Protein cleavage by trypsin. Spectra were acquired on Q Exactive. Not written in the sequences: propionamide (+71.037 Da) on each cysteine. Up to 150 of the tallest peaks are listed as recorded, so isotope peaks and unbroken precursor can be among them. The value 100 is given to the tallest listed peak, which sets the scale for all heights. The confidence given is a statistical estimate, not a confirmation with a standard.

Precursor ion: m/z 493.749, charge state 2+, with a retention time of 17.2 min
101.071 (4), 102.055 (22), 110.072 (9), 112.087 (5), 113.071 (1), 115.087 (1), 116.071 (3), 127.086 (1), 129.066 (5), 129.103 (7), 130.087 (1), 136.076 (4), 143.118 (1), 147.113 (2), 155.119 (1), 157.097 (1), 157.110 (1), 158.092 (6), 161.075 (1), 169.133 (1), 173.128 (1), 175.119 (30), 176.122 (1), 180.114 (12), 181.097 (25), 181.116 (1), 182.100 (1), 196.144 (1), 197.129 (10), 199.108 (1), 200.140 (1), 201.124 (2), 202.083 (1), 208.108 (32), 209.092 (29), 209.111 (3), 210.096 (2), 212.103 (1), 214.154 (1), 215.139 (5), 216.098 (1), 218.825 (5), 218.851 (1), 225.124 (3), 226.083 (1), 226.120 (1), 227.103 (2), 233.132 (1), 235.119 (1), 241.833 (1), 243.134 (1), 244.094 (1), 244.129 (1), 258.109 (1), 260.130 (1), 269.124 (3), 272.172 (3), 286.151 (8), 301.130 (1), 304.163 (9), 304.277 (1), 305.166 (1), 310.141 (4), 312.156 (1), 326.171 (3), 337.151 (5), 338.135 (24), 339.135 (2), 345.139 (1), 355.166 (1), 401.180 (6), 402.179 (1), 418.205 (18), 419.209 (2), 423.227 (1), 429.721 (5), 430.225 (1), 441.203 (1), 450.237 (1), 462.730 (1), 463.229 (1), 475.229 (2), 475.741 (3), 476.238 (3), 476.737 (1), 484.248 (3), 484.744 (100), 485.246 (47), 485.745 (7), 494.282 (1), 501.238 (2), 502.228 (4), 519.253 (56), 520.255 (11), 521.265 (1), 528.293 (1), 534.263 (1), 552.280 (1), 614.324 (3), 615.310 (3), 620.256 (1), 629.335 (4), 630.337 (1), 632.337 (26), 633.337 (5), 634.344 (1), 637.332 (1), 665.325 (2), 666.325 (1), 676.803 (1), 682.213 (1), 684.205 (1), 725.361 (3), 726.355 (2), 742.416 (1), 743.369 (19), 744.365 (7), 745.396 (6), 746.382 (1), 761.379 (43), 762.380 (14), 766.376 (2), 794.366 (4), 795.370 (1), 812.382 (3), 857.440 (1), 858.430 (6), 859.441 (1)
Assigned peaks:
175.119  y1 +R
304.163  y2 +E
418.205  y3 +N
519.253  y4 +T
260.130  y4^2
632.337  y5 +L
761.379  y6 +E
858.430  y7 +P
429.721  y7^2
226.120  b2 +QP
355.166  b3 +E
812.382  b7
157.110  y1-18
158.092  y1-17
286.151  y2-18
401.180  y3-17
501.238  y4-18
502.228  y4-17
614.324  y5-18
615.310  y5-17
743.369  y6-18
208.108  b2-18
209.092  b2-17
337.151  b3-18
338.135  b3-17
450.237  b4-18
665.325  b6-18
794.366  b7-18
101.071  a1
484.744  precursor-18^2
197.129  int LT-18
199.108  int PE-28
215.139  int LT
216.098  int TN
225.124  int EL-18
226.083  int NE-18
227.103  int PE
243.134  int EL
244.094  int NE
345.139  int TNE
102.055  E immonium
112.087  R-17 immonium
176.122  y1 13C
209.111  b2-18 13C
210.096  b2-17 13C
305.166  y2 13C
339.135  b3-17 13C
419.209  y3 13C
430.225  y7^2 13C
485.246  precursor-18^2 13C
485.745  precursor-18^2 13C2
520.255  y4 13C
633.337  y5 13C
634.344  y5 13C2
666.325  b6-18 13C
762.380  y6 13C
795.370  b7-18 13C
859.441  y7 13C
Leading candidate: QPELTNER (99%)
Elemental formula: C40H67N13O16; Neutral mass: 985.483 Da